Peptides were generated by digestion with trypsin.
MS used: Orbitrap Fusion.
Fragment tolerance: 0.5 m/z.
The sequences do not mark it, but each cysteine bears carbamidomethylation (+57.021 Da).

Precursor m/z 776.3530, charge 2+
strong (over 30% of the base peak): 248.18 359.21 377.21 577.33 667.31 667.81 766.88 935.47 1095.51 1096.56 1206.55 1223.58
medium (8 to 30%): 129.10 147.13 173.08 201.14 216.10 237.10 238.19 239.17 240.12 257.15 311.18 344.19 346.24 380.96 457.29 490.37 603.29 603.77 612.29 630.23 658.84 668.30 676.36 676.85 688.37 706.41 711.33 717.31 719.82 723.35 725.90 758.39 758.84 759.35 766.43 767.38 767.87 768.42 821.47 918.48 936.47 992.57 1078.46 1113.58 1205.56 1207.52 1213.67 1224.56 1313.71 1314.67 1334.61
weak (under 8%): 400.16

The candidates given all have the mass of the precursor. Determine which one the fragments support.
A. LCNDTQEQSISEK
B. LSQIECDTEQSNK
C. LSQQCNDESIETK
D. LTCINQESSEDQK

C, namely LSQQCNDESIETK. Tally of matched b and y ions: 4 for A, 8 for B, 15 for C and 2 for D.

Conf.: almost certain
Assigned peaks: 129.10 (y1-H2O), 147.13 (y1), 173.08 (a2), 201.14 (b2), 248.18 (y2), 311.18 (b3-H2O), 359.21 (y3-H2O), 377.21 (y3), 457.29 (b4), 490.37 (y4), 577.33 (y5), 612.29 (y10(2+)), 667.31 (y11-H2O(2+)), 676.36 (y11(2+)), 688.37 (y6-H2O), 706.41 (y6), 719.82 (y12(2+)), 766.88 (precursor-H2O(2+)), 821.47 (y7), 918.48 (y8-NH3), 935.47 (y8), 936.47 (y8 M+1), 1078.46 (y9-NH3), 1095.51 (y9), 1096.56 (y9 M+1), 1205.56 (y10-H2O), 1206.55 (y10-NH3), 1207.52 (y10-NH3 M+1), 1223.58 (y10), 1224.56 (y10 M+1), 1334.61 (y11-NH3)